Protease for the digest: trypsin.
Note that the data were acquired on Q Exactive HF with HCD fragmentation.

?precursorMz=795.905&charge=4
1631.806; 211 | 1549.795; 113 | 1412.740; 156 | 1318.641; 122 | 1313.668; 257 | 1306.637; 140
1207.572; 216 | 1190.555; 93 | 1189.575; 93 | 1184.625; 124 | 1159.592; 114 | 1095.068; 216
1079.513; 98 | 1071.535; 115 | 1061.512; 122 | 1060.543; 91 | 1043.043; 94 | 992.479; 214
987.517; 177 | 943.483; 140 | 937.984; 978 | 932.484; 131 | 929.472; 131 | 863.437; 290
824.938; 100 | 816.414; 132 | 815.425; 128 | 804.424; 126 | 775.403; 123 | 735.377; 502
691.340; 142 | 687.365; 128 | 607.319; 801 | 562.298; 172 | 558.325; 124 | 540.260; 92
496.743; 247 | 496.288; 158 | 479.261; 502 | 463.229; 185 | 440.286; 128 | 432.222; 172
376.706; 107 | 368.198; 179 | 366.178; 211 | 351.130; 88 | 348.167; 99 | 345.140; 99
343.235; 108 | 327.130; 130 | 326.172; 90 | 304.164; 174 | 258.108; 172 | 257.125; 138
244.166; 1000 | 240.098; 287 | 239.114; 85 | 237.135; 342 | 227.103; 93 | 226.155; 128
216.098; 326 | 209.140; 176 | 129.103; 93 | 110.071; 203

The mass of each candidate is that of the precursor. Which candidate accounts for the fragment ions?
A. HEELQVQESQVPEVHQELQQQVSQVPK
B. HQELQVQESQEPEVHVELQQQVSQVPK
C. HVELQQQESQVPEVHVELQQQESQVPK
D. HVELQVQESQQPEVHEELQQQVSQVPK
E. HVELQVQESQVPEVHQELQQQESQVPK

C = HVELQQQESQVPEVHVELQQQESQVPK. b and y ions with a match: 3 for A, 16 for B, 32 for C, 16 for D and 14 for E.

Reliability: very high
Fragment assignments: 110.07 = H immonium, 129.10 = y1-H2O, 209.14 = a2, 216.10 = internal SQ, 226.16 = y2-H2O, 227.10 = internal PE, 237.14 = b2, 240.10 = internal QE-H2O, 244.17 = y2, 257.13 = internal QQ, 258.11 = internal QE, 304.16 = b5 2+, 326.17 = internal VPE, 327.13 = internal QES-H2O, 343.24 = y3, 345.14 = internal QES, 348.17 = b3-H2O, 366.18 = b3, 432.22 = b7 2+, 463.23 = internal PEVH, 479.26 = b4, 496.74 = b8 2+, 540.26 = b9 2+, 558.33 = y5, 562.30 = internal PEVHV, 607.32 = b5, 687.37 = y6, 691.34 = internal PEVHVE, 735.38 = b6, 775.40 = y13 2+, 815.43 = y7, 824.94 = y14 2+, 863.44 = b7, 929.47 = y16-NH3 2+, 937.98 = y16 2+, 943.48 = y8, 987.52 = y17 2+, 992.48 = b8, 1043.04 = y18-NH3 2+, 1071.54 = y9, 1079.51 = b9, 1095.07 = y19 2+, 1159.59 = y20 2+, 1184.63 = y10, 1190.56 = b10-NH3, 1207.57 = b10, 1306.64 = b11, 1313.67 = y11, 1412.74 = y12, 1549.80 = y13, 1631.81 = b14